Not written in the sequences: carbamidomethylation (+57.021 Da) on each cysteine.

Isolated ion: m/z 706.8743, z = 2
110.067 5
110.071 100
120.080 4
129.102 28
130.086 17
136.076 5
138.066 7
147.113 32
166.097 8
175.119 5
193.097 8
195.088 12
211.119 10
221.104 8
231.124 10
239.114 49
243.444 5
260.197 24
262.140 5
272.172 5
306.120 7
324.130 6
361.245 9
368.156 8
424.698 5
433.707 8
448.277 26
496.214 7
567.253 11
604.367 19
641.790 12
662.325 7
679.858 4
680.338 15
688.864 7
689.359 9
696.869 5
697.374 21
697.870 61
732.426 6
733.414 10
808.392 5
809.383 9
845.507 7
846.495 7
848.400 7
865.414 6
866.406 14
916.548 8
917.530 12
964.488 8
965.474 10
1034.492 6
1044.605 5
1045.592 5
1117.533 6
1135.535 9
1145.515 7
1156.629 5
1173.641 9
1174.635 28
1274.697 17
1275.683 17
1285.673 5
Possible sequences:
1) HTEQALQ(deam)GVSTLK (99%)
Elemental formula: C60H101N17O22
Error: +2.4 ppm
Intensity explained: 71%
Cleavages seen: 12 of 12
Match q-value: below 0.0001
Neutral mass: 1411.734 Da
Order not fixed by the main ion series: none
Peak identities:
imm(H)	110.071
y1-H2O	129.102
y1-NH3	130.086
y1	147.113
a2	211.119
b2-H2O	221.104
b2	239.114
y2	260.197
y3	361.245
b3	368.156
b8-H2O²⁺	424.698
b8²⁺	433.707
y4	448.277
b4	496.214
b5	567.253
y6	604.367
b6-H2O	662.325
b6	680.338
parent-H2O²⁺	697.870
y7	733.414
b7	809.383
y8	846.495
b8-H2O	848.400
b8	866.406
y9	917.530
b9	965.474
b10-H2O	1034.492
y10	1045.592
b11-H2O	1135.535
y11-H2O	1156.629
y11	1174.635
y12	1275.683

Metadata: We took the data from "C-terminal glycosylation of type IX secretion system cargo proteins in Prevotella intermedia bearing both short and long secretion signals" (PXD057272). Source species: Prevotella intermedia ATCC 25611 = DSM 20706. Sample details: strain: ATCC 25611; medium: brain-heart infusion and tryptic soy broth with hemin, vitamin K and cysteine; time: 24 h growth. Protein cleavage by trypsin. What were the spectra measured on? Orbitrap Fusion Lumos.